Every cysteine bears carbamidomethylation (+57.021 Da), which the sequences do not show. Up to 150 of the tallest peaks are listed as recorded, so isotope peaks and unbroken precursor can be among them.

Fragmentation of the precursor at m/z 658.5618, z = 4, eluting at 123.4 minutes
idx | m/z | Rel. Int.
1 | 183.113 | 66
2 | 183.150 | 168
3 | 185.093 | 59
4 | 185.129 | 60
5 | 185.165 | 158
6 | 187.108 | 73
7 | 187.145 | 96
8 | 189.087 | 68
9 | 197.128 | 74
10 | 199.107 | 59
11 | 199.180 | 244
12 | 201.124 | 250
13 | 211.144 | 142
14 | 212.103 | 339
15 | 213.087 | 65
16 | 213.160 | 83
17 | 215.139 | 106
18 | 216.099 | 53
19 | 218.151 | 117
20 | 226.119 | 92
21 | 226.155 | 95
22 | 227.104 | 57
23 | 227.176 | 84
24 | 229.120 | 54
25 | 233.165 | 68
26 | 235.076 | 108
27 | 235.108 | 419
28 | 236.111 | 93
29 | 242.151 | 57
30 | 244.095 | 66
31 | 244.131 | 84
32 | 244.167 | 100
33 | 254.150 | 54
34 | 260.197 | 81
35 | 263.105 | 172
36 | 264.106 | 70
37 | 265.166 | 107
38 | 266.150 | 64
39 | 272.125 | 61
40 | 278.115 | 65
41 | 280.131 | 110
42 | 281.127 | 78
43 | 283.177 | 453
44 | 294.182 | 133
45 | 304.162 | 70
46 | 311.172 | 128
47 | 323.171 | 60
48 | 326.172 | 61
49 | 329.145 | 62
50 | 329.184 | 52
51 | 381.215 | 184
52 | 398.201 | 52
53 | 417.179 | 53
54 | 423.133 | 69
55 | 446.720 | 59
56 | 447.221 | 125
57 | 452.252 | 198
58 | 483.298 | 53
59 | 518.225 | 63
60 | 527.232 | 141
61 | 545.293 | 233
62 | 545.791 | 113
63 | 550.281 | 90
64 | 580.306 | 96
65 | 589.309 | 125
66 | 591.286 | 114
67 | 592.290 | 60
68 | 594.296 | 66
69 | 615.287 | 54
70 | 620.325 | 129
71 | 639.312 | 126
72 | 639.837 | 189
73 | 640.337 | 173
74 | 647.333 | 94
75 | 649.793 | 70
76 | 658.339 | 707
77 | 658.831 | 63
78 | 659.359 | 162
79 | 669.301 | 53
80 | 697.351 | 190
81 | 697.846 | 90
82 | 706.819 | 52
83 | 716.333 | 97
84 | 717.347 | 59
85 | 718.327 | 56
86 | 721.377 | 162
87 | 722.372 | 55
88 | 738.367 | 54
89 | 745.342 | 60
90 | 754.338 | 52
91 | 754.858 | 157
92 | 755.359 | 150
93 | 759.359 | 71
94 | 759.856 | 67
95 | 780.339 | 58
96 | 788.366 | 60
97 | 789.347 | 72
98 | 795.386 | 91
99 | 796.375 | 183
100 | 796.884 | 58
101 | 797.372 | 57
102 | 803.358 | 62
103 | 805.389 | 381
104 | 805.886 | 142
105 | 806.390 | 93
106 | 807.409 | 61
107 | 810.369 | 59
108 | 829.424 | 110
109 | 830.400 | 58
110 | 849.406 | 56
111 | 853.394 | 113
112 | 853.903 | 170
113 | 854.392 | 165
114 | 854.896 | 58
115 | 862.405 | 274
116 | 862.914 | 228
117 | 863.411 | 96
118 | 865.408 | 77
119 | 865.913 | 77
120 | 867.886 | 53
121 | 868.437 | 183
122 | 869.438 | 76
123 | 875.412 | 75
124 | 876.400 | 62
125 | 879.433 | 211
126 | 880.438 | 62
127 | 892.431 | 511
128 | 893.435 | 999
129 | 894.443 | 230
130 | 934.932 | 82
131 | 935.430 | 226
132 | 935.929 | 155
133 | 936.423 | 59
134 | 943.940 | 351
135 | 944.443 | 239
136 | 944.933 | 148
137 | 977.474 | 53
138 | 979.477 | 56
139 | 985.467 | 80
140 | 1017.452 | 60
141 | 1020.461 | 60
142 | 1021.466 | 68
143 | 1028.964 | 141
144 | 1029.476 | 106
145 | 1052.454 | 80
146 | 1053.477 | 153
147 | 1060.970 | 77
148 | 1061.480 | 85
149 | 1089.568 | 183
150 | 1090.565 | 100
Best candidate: GPGVSLSM(+15.99)YNTDDSIRDFAHASFK (prob. 0.99)
PTMs: oxidation on M8; Molecular formula: C114H171N31O39S; Calculated monoisotopic mass: 2630.2071 Da; Precursor mass error: +4.2 ppm; Source protein: Isocitrate dehydrogenase [NADP] (idh-1, H9G2T4); Protein positions: 198-221; Neutral mass: 2630.218 Da; Stretches of unproven order: G1-G3, S14-D17, F18-A19, F23-K24
Ion assignments:
| m/z | ion |
|---|---|
| 212.103 | b3 |
| 226.119 | int(GVS-18) |
| 244.131 | int(GVS) |
| 254.150 | int(PGV) |
| 283.177 | a4 |
| 294.182 | y2 |
| 311.172 | b4 |
| 381.215 | y3 |
| 398.201 | b5 |
| 452.252 | y4 |
| 580.306 | b7-18 |
| 589.309 | y5 |
| 639.837 | y11^2 |
| 640.337 | y11^2+i |
| 697.351 | y12^2 |
| 745.342 | b8 |
| 754.858 | y13^2 |
| 755.359 | y13^2+i |
| 796.375 | y14-18^2 |
| 796.884 | y14-18^2+i |
| 805.389 | y14^2 |
| 805.886 | y14^2+i |
| 806.390 | y14^2+2i |
| 807.409 | y7 |
| 853.394 | y15-18^2 |
| 853.903 | y15-17^2 |
| 862.405 | y15^2 |
| 862.914 | y15^2+i |
| 863.411 | y15^2+2i |
| 934.932 | y16-18^2 |
| 935.430 | y16-17^2 |
| 935.929 | y16-17^2+i |
| 936.423 | y16-17^2+2i |
| 943.940 | y16^2 |
| 944.443 | y16^2+i |
| 1017.452 | y17^2 |
| 1052.454 | y18-17^2 |
| 1060.970 | y18^2 |
| 1061.480 | y18^2+i |

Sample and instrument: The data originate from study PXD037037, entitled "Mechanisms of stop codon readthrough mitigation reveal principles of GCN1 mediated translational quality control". The study's record names Caenorhabditis elegans and Homo sapiens. Cleaved with trypsin. Setup: Q Exactive HF, HCD.